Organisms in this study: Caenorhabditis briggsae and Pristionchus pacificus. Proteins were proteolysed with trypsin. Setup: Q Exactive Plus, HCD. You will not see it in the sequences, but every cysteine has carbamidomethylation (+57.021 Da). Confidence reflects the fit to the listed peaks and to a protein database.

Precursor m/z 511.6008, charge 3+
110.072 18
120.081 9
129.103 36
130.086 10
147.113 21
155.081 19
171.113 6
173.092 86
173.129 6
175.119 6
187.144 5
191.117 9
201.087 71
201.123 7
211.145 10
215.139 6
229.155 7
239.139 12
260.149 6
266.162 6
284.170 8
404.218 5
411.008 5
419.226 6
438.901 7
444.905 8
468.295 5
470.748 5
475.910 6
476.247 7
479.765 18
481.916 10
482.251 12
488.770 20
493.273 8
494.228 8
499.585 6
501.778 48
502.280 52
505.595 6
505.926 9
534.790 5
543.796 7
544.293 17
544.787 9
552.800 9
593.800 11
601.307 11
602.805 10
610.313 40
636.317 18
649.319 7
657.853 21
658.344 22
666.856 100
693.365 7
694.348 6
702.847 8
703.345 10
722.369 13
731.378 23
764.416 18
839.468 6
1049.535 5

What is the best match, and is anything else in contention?
1. AEIDQHKQDLAHK	very high, 99%

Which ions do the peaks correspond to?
{"110.072": "Imm-H", "129.103": "y_1-H2O", "130.086": "y_1-NH3", "147.113": "y_1", "173.092": "a_2", "201.087": "b_2", "266.162": "y_2-H2O", "284.170": "y_2", "444.905": "y_11^3", "468.295": "y_4", "479.765": "y_8-H2O^2", "488.770": "y_8^2", "505.595": "precursor-H2O^3", "505.926": "precursor-NH3^3", "543.796": "y_9-H2O^2", "552.800": "y_9^2", "601.307": "y_10-H2O^2", "610.313": "y_10^2", "657.853": "y_11-H2O^2", "658.344": "y_11-NH3^2", "666.856": "y_11^2", "693.365": "y_6-H2O", "694.348": "y_6-NH3", "722.369": "y_12-H2O^2", "731.378": "y_12^2", "839.468": "y_7"}